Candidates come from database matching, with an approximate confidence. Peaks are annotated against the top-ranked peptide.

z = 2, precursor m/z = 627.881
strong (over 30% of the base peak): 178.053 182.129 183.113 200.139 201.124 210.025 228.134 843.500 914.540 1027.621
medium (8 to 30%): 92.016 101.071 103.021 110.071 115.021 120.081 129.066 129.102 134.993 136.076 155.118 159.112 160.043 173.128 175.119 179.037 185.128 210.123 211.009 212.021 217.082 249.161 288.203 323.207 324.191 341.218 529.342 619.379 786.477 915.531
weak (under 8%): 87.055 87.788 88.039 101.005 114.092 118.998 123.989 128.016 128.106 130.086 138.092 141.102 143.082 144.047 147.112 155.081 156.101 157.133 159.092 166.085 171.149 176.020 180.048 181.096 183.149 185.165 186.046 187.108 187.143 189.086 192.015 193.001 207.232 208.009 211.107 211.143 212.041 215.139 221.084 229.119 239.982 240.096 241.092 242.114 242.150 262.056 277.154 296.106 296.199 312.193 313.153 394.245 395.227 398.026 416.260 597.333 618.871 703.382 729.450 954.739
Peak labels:
175.119 → y1 +R
288.203 → y2 +L
416.260 → y3 +Q
529.342 → y4 +L
729.450 → y6 +TV
786.477 → y7 +G
843.500 → y8 +G
914.540 → y9 +A
1027.621 → y10 +L
228.134 → b2 +QV
341.218 → b3 +L
210.123 → b2-H2O
211.107 → b2-NH3
323.207 → b3-H2O
324.191 → b3-NH3
394.245 → b4-H2O
395.227 → b4-NH3
101.071 → a1
200.139 → a2
618.871 → prec-H2O++
242.150 → internal LAG
Best match: QVLAGGTVLQLR
How sure: firm
Mods: none | Molecular formula: C55H99N17O16 | Calculated monoisotopic mass: 1253.7456 Da | Intensity explained: 35% | Cleavages seen: 9 of 11 | Specificity: one end was not made by the enzyme | Residues the ladder does not order: Q1-V2, T7-V8

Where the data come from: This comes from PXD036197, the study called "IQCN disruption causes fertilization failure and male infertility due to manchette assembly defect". Taxon: Mus musculus. Conditions of this sample: strain: C57BL/6J; material: testis; time: 8 weeks of age; extract: calmodulin immunoprecipitation eluate. Enzyme: trypsin. Tandem mass spectra were obtained on Q Exactive HF. Fragment peaks have been charge-reduced to 1+ wherever their charge could be determined.